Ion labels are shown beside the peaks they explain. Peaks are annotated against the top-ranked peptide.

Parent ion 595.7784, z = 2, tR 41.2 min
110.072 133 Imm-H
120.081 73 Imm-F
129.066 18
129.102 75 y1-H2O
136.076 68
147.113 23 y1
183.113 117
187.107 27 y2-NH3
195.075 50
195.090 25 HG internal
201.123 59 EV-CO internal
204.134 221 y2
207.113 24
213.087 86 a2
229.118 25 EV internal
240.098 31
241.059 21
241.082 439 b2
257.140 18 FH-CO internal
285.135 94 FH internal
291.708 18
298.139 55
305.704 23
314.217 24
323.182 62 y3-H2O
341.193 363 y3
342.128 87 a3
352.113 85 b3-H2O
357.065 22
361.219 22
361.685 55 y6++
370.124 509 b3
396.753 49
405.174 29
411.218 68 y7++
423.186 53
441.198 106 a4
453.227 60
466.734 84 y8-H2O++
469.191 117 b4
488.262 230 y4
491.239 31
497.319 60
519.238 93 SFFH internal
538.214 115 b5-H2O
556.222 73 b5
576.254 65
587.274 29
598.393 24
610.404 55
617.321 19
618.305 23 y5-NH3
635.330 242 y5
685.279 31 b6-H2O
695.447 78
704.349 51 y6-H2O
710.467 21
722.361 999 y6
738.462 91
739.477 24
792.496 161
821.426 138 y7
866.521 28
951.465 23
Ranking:
1. [-17.0265]-QEEVSFFHGK (99%)
Monoisotopic mass: 1189.5404 Da
Error: +1.6 ppm
Explained intensity: 78%
Source protein: Kinesin-like protein KIF18A (KIF18A, Q8NI77)
Protein positions: 48-57
Protein's organism: Homo sapiens
Order taken from the database: Q1-E2

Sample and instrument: Origin (species): Homo sapiens. The proteins were cleaved with trypsin. Peptide fragmentation: HCD.